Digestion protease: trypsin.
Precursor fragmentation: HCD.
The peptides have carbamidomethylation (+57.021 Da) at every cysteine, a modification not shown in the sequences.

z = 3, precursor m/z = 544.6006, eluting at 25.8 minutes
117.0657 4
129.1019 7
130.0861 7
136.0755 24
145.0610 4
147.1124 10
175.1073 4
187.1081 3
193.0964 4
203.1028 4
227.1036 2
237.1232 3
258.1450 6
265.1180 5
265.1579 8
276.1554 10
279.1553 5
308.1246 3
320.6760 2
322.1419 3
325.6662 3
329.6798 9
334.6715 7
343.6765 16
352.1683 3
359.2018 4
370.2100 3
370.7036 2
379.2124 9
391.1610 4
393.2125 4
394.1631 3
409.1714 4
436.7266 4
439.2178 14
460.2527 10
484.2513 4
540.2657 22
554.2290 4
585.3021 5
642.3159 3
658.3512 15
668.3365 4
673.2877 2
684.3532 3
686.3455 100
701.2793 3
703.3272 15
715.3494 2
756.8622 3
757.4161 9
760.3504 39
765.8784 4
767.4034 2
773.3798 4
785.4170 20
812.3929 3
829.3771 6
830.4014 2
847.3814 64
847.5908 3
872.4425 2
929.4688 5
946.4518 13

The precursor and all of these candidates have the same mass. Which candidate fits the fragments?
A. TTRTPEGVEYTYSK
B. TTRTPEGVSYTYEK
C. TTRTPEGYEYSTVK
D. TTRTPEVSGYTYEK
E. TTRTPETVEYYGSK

TTRTPEVSGYTYEK, listed as D. Matching the b and y ions to the spectrum gives 10 for A, 16 for B, 10 for C, 22 for D and 10 for E.

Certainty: 99%
Assigned peaks:
SG-28 internal 117.0657
y1-18 129.1019
y1-17 130.0861
Y immonium 136.0755
SG internal 145.0610
y1 147.1124
a2 175.1073
VS internal 187.1081
b2 203.1028
PE internal 227.1036
YT-28 internal 237.1232
y2-18 258.1450
YT internal 265.1180
y2 276.1554
b5^2 279.1553
SGY internal 308.1246
GYT internal 322.1419
b6-18^2 334.6715
b6^2 343.6765
y5^2 352.1683
b3 359.2018
b7^2 393.2125
TYE internal 394.1631
SGYT internal 409.1714
b8^2 436.7266
y3 439.2178
b4 460.2527
RTPE internal 484.2513
y4 540.2657
a6 658.3512
b6-18 668.3365
b6 686.3455
y5 703.3272
y12^2 715.3494
y13-18^2 756.8622
a7 757.4161
y6 760.3504
y13^2 765.8784
b7-18 767.4034
b7 785.4170
y7-18 829.3771
y7 847.3814
b8 872.4425
b9 929.4688
y8 946.4518